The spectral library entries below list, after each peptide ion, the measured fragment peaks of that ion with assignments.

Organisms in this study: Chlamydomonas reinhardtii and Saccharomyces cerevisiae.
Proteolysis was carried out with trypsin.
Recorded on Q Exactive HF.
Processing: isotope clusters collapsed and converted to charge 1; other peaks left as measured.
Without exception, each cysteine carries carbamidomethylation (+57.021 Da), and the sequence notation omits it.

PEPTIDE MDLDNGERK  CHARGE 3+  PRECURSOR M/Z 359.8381
- 84.081 <15> imm K-NH3
- 85.011 <5>
- 86.097 <39> imm L/I
- 87.055 <5> imm N
- 88.039 <5> imm D
- 102.055 <4> imm E
- 102.092 <20>
- 103.039 <5>
- 104.053 <31> imm M
- 104.070 <5>
- 122.081 <100>
- 123.117 <5>
- 129.102 <29> y1-H2O
- 130.086 <5> y1-NH3
- 131.070 <5>
- 134.993 <5>
- 136.076 <6>
- 147.113 <10> y1
- 150.988 <4>
- 175.119 <17>
- 186.087 <5>
- 187.145 <14>
- 197.129 <4>
- 199.181 <9>
- 201.123 <58>
- 223.470 <6>
- 229.118 <12>
- 244.166 <5>
- 300.182 <15>
- 302.169 <4>
- 303.215 <5> y2
- 314.045 <9>
- 371.239 <4>
- 416.219 <5> y7++
- 489.277 <23> y4
- 586.295 <5> y5-NH3
- 603.319 <15> y5
- 701.322 <7> y6-NH3
- 718.349 <23> y6
- 946.456 <4> y8
P(correct): 0.99